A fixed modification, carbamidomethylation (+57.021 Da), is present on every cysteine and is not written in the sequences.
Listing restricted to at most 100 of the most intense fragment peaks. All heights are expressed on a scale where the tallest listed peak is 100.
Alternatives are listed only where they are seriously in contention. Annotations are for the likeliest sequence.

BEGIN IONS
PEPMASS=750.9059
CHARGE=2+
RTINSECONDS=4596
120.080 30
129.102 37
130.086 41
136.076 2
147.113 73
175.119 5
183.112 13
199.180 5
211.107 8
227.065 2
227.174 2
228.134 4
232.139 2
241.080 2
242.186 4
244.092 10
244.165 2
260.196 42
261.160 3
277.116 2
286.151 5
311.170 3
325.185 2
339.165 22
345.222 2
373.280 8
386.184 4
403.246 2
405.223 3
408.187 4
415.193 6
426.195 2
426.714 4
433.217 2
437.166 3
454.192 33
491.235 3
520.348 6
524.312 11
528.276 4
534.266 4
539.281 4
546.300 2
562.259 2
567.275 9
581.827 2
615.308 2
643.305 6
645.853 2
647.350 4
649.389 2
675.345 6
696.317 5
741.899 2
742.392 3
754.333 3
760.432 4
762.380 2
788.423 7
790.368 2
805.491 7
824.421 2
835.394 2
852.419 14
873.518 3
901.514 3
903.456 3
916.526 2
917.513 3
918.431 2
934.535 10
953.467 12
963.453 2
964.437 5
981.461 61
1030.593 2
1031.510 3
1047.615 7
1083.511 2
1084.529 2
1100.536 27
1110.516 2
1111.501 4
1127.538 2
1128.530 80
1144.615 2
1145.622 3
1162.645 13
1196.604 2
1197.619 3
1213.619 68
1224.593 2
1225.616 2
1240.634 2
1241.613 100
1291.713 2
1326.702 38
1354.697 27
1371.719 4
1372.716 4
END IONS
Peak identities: 147.113 is y_1 | 260.196 is y_2 | 373.280 is y_3 | 520.348 is y_4 | 649.389 is y_5 | 805.491 is y_6 | 403.246 is y_6 2+ | 934.535 is y_7 | 1047.615 is y_8 | 524.312 is y_8 2+ | 1162.645 is y_9 | 581.827 is y_9 2+ | 645.853 is y_10 2+ | 211.107 is b_2 | 339.165 is b_3 | 454.192 is b_4 | 567.275 is b_5 | 696.317 is b_6 | 852.419 is b_7 | 426.714 is b_7 2+ | 981.461 is b_8 | 491.235 is b_8 2+ | 1128.530 is b_9 | 1241.613 is b_10 | 1354.697 is b_11 | 129.102 is y_1-H2O | 130.086 is y_1-NH3 | 242.186 is y_2-H2O | 916.526 is y_7-H2O | 917.513 is y_7-NH3 | 1030.593 is y_8-NH3 | 1145.622 is y_9-NH3 | 437.166 is b_4-NH3 | 835.394 is b_7-NH3 | 963.453 is b_8-H2O | 964.437 is b_8-NH3 | 1110.516 is b_9-H2O | 1111.501 is b_9-NH3 | 1224.593 is b_10-NH3 | 183.112 is a_2 | 311.170 is a_3 | 426.195 is a_4 | 539.281 is a_5 | 824.421 is a_7 | 953.467 is a_8 | 1100.536 is a_9 | 1213.619 is a_10 | 1326.702 is a_11 | 741.899 is precursor-H2O 2+ | 742.392 is precursor-NH3 2+ | 199.180 is internal-LI-CO | 227.174 is internal-LI | 228.134 is internal-VQ | 244.092 is internal-QD | 261.160 is internal-FL | 277.116 is internal-EF | 286.151 is internal-ER | 415.193 is internal-ERE | 433.217 is internal-REF | 528.276 is internal-LERE | 546.300 is internal-REFL | 562.259 is internal-EREF | 120.080 is immonium F
Likeliest peptide: (-17.03)-QVQDLEREFLIK (prob. 99%)
Modifications: cyclisation to pyroglutamate on the N-terminus | Chemical formula: C68H109N17O21 | Explained intensity: 89% | Backbone bonds with an ion: 10 of 11 | Source protein: Regulator of nonsense transcripts 2 (UPF2, Q9HAU5) | Protein's organism: Homo sapiens | Stretches of unproven order: Q1-V2

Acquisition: Sample from Homo sapiens. Conditions of this sample: clinical group: histologically normal; time: fetal; material: gut; extract: basic reversed-phase peptide fractionation; method: basic reversed-phase fractionation, LTQ Orbitrap Elite; fraction: 07. For digestion, trypsin was used. Peptide fragmentation: HCD.